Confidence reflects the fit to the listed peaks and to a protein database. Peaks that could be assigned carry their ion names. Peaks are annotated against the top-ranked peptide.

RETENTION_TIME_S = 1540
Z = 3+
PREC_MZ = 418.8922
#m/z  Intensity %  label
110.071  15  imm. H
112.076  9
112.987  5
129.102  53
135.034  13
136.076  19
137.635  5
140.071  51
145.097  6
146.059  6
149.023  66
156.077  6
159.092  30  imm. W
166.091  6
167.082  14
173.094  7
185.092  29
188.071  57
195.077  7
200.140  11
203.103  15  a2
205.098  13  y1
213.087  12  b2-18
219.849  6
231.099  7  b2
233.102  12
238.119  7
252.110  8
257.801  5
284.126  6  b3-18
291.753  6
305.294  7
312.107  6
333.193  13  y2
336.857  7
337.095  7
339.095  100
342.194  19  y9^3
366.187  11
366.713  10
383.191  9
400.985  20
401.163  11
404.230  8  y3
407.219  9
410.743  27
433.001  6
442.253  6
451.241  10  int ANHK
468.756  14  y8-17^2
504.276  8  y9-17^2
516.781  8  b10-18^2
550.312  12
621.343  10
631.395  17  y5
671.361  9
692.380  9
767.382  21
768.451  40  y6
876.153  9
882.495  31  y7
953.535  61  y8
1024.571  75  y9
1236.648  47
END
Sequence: ETAANHKVAKW
Reliability: 0.99
Could also be: none
Elemental formula: C56H87N17O16 | Calculated mass: 1253.6517 Da | Share of listed intensity explained: 34% | Cleavages seen: 8 of 10 | From protein: Dual E2 ubiquitin-conjugating enzyme/E3 ubiquitin-protein ligase BIRC6 (BIRC6, Q9NR09) | Location: 206-216 | Neutral mass: 1253.655 Da | Residues whose order the peaks leave open: E1-T2, K7-V8

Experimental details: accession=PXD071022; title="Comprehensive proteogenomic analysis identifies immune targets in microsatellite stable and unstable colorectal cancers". Origin (species): Homo sapiens. Sample conditions: material: primary tumor tissue (large intestine); clinical group: colorectal adenocarcinoma; extract: HLA class I peptides (W6/32 immunoprecipitation). Which protease was used? None; the peptides were measured undigested. Mass spectrometer used: Orbitrap Ascend.